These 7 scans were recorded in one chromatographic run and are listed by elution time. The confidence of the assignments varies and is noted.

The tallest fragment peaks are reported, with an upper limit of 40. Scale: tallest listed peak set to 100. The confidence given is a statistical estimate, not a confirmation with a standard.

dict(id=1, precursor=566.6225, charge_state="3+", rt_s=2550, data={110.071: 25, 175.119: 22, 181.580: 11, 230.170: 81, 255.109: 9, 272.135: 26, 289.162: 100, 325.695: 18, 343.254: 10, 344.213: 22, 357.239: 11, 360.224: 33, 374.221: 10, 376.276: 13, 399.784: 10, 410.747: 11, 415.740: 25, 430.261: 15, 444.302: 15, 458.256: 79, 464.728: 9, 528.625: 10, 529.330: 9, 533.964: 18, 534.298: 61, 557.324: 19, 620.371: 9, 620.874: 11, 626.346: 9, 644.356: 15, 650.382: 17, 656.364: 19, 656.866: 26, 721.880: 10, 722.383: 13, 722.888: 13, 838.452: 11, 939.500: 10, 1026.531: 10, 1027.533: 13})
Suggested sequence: [+229.1629]-NNVSTLS[+79.9663]LRDNR - 0.75 or [+229.1629]-NNVST[+79.9663]LSLRDNR - 0.20 or [+229.1629]-NNVS[+79.9663]TLSLRDNR - 0.05
The peaks do not settle the modification site.
Protein match: Protein PFC0760c (PFC0760c, O77384) | Position in protein: 1430-1441 | Taxon: Plasmodium falciparum
Annotated peaks (best match): y_1 175.119, tag ion 230.170, y_2-NH3 272.135, y_2 289.162, b_1 344.213, a_2 430.261, b_2 458.256, a_3 529.330, precursor-H3PO4^3+ 533.964, b_3 557.324, b_4-H2O 626.346, b_4 644.356, b_10-H3PO4^2+ 656.364, b_10-H3PO4^2+ 13C 656.866

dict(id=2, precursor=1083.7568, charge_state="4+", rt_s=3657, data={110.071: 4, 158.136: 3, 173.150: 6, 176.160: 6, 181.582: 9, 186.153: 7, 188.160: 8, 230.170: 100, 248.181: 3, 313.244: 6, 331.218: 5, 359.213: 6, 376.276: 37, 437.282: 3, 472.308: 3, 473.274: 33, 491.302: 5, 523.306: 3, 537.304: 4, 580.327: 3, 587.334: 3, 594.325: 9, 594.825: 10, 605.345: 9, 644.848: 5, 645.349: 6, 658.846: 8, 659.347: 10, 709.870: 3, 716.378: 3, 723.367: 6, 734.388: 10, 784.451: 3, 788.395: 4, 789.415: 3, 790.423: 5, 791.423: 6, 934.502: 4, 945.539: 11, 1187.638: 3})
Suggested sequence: [+229.1629]-EK[+229.1629]NDQNEEEQNDEPTNK[+229.1629]NS[+79.9663]EEESIENDK[+229.1629] - 0.55 or [+229.1629]-EK[+229.1629]NDQNEEEQNDEPT[+79.9663]NK[+229.1629]NSEEESIENDK[+229.1629] - 0.30
The peaks do not settle the modification site.
Protein match: Uncharacterized protein (PF3D7_0530000, Q8I3G7) | Position in protein: 70-97 | Taxon: Plasmodium falciparum
Annotated peaks (best match): tag ion 230.170, a_1 331.218, b_1 359.213, y_1 376.276, int. K[+229.1629]N 472.308, b_4^2+ 473.274, y_2 491.302, b_5^2+ 537.304, y_3-H2O 587.334, b_6^2+ 594.325, b_6^2+ 13C 594.825, y_3 605.345, b_7^2+ 658.846, b_7^2+ 13C 659.347, y_4-H2O 716.378, b_8^2+ 723.367, y_4 734.388, int. PTNK[+229.1629]N 784.451, y_6 934.502, b_4 945.539, b_6 1187.638

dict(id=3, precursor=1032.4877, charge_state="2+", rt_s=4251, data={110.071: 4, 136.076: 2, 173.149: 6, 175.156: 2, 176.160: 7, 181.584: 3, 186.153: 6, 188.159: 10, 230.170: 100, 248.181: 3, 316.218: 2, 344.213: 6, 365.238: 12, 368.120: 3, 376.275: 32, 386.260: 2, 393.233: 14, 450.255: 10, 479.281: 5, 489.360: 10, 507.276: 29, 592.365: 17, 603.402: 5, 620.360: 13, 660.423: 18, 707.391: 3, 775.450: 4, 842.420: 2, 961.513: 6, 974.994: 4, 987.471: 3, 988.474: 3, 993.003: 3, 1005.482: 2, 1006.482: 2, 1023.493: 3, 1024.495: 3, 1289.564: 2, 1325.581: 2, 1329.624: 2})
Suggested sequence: [+229.1629]-YGGISS[+79.9663]NDGEDGNIK[+229.1629] - 0.95
Precursor mass error: -0.3 ppm | Bond coverage: 11 of 14 | Protein match: Protein transport protein SEC7, putative (PF3D7_1442900, Q8IL42) | Position in protein: 2832-2846 | Taxon: Plasmodium falciparum
Annotated peaks: imm. Y 136.076, tag ion 230.170, a_1 365.238, int. ISS[+79.9663] 368.120, y_1 376.275, b_1 393.233, b_2 450.255, a_3 479.281, y_2 489.360, b_3 507.276, a_4 592.365, y_3 603.402, b_4 620.360, y_4 660.423, b_5 707.391, y_5 775.450, y_7 961.513, b_8-H3PO4 1005.482, b_8-H3PO4 13C 1006.482

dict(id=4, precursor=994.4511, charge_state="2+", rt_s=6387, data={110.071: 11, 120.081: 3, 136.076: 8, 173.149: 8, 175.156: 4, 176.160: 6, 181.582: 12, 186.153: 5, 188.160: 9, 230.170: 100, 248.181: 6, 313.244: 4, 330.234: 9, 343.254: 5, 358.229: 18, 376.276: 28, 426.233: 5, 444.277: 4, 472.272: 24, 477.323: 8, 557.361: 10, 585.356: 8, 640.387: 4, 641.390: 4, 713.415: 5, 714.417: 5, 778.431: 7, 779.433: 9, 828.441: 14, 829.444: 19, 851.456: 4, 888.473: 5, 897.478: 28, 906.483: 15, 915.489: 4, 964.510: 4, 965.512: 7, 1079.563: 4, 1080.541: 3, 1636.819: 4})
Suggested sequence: [+229.1629]-QNIQDWS[+79.9663]S[+79.9663]YTK[+229.1629] - 0.95
Precursor mass error: -0.9 ppm | Bond coverage: 8 of 10 | Protein match: Ubiquitin carboxyl-terminal hydrolase 1, putative (PF3D7_0104300, Q8I296) | Position in protein: 1465-1475 | Taxon: Plasmodium falciparum
Annotated peaks: imm. Y 136.076, tag ion 230.170, a_1 330.234, b_1 358.229, y_1 376.276, a_2 444.277, b_2 472.272, y_2 477.323, a_3 557.361, b_3 585.356, y_3 640.387, b_4 713.415, b_5 828.441

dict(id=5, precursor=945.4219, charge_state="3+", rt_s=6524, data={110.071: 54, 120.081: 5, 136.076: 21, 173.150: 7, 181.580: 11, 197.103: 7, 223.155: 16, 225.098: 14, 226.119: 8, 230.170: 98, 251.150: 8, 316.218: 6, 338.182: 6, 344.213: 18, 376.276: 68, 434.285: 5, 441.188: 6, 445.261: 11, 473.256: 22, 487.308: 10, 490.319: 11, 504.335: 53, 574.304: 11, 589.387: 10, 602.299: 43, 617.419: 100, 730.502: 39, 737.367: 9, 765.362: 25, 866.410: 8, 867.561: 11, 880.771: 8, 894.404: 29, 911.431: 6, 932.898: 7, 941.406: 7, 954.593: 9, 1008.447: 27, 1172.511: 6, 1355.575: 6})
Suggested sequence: [+229.1629]-NEEYENYS[+79.9663]NNS[+79.9663]FSHILQK[+229.1629] - 0.45 or [+229.1629]-NEEYENY[+79.9663]S[+79.9663]NNSFSHILQK[+229.1629] - 0.25 or [+229.1629]-NEEYENY[+79.9663]SNNS[+79.9663]FSHILQK[+229.1629] - 0.25
The peaks do not settle the modification site.
Protein match: Spindle assembly abnormal protein 4, putative (PF3D7_1458500, Q8IKP6) | Position in protein: 311-328 | Taxon: Plasmodium falciparum
Annotated peaks (best match): imm. H 110.071, imm. F 120.081, imm. Y 136.076, int. SH-CO 197.103, int. HI-CO 223.155, int. SH 225.098, tag ion 230.170, int. HI 251.150, a_1 316.218, int. SHI 338.182, b_1 344.213, y_1 376.276, y_5^2+ 434.285, a_2 445.261, b_2 473.256, y_2-NH3 487.308, y_2 504.335, a_3 574.304, b_3 602.299, y_3 617.419, y_4 730.502, a_4 737.367, b_4 765.362, a_5 866.410, y_5 867.561, b_5 894.404, y_6 954.593, b_6 1008.447

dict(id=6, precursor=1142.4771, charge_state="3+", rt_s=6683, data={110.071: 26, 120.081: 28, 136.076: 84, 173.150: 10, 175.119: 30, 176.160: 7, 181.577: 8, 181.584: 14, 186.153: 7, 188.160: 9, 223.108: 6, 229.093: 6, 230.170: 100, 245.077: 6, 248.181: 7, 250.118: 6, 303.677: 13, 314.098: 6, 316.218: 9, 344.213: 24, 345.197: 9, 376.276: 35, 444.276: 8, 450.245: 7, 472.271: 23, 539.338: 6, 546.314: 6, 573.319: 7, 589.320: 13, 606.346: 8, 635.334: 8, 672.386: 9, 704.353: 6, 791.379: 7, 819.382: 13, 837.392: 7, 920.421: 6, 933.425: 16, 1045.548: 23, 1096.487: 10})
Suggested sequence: [+229.1629]-NQYS[+79.9663]DNYYDESYFNNYVESDFQRR - 0.80
Annotated peaks: imm. F 120.081, imm. Y 136.076, y_1 175.119, int. NN 229.093, tag ion 230.170, int. DE 245.077, y_4^2+ 303.677, a_1 316.218, b_1 344.213, a_2 444.276, b_2 472.271, y_4-NH3 589.320, y_4 606.346, b_3 635.334, b_4-H3PO4 704.353, y_6-NH3 791.379, b_5-H3PO4 819.382, y_7-NH3 920.421, b_6-H3PO4 933.425, b_7-H3PO4 1096.487

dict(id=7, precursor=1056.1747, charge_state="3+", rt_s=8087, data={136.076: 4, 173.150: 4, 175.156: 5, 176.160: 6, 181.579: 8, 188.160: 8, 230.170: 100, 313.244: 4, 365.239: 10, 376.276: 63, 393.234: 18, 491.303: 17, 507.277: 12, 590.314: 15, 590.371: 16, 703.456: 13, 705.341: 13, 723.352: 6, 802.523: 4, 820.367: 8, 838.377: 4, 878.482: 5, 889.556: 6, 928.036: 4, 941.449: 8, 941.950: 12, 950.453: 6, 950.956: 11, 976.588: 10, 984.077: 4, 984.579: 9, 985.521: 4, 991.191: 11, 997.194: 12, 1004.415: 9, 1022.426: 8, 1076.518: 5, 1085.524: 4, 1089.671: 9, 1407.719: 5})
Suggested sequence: [+229.1629]-YNTDDS[+79.9663]DIK[+229.1629]Y[+79.9663]EDISSVIVDK[+229.1629] - 0.90 or [+229.1629]-YNTDDS[+79.9663]DIK[+229.1629]YEDIS[+79.9663]SVIVDK[+229.1629] - 0.05
The peaks do not settle the modification site.
Precursor mass error: +0.2 ppm | Bond coverage: 12 of 19 | Protein match: START domain-containing protein (PF3D7_0911100, Q8I341) | Position in protein: 803-822 | Taxon: Plasmodium falciparum
Annotated peaks (best match): imm. Y 136.076, tag ion 230.170, a_1 365.239, y_1 376.276, b_1 393.234, y_2 491.303, b_2 507.277, b_3-H2O 590.314, y_3 590.371, y_4 703.456, b_4-H2O 705.341, b_4 723.352, y_5 802.523, b_5-H2O 820.367, b_5 838.377, y_6 889.556, y_7 976.588, b_7-H3PO4 1022.426, y_8 1089.671

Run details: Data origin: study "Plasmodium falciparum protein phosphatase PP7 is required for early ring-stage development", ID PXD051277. Organism of origin: Plasmodium falciparum 3D7. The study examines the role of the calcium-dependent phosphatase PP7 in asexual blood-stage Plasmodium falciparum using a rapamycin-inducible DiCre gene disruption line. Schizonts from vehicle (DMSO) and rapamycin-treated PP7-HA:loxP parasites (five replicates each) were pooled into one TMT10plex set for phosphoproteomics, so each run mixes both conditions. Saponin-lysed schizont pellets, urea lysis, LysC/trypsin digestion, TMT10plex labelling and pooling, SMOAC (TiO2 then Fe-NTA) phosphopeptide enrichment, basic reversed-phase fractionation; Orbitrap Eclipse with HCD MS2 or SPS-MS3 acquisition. Sample details: strain: 3D7 DiCre PP7-HA:loxP; material: schizonts (saponin-lysed parasite pellet); medium: RPMI 1640 with Albumax II in human erythrocytes; extract: SMOAC phosphopeptide enrichment, basic reversed-phase fractionation; tmt channels: vehicle (DMSO) vs rapamycin-induced PP7 disruption, 5 each; fraction: fraction 4. Digestion: trypsin. Fragment spectra were generated by HCD and measured on Orbitrap Eclipse.